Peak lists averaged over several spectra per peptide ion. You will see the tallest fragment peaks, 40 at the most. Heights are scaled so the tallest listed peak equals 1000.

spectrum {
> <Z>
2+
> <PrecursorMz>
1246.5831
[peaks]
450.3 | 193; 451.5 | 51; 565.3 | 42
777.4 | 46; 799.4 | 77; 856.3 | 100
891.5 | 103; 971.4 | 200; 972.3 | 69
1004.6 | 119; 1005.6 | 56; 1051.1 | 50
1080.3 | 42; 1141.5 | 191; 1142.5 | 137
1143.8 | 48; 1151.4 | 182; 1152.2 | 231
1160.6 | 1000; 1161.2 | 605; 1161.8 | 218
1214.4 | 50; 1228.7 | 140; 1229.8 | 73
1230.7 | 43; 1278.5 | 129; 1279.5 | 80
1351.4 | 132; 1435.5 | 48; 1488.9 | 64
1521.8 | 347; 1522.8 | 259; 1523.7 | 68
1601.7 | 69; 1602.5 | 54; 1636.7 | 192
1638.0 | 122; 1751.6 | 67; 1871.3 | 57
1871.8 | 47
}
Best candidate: GDYGGYKDDSGVHHLNVLDFQR
P(correct): 99%
Modified residues: none
Share of listed intensity explained: 62%
Protein match: 1,4-dihydroxy-2-naphthoyl-CoA synthase (menB, P0ABU0)
Position in protein: 92-113
Protein's organism: Escherichia coli
Fragment annotation: {"565.3": "y4", "777.4": "y6", "891.5": "y7", "1004.6": "y8", "1141.5": "y9", "1278.5": "y10", "1521.8": "y13", "1636.7": "y14", "1160.6": "y20(2+)", "856.3": "b8", "971.4": "b9", "1214.4": "b12", "1351.4": "b13", "1601.7": "b15", "450.3": "y3 or b5", "972.3": "b9 M+1", "1005.6": "y8 M+1", "1142.5": "y9 M+1", "1279.5": "y10 M+1", "1522.8": "y13 M+1", "1602.5": "b15 M+1"}

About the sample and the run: Sample from Escherichia coli. Ion dissociation was performed by CID. MS2 resolution: low (0.5 m/z tolerance).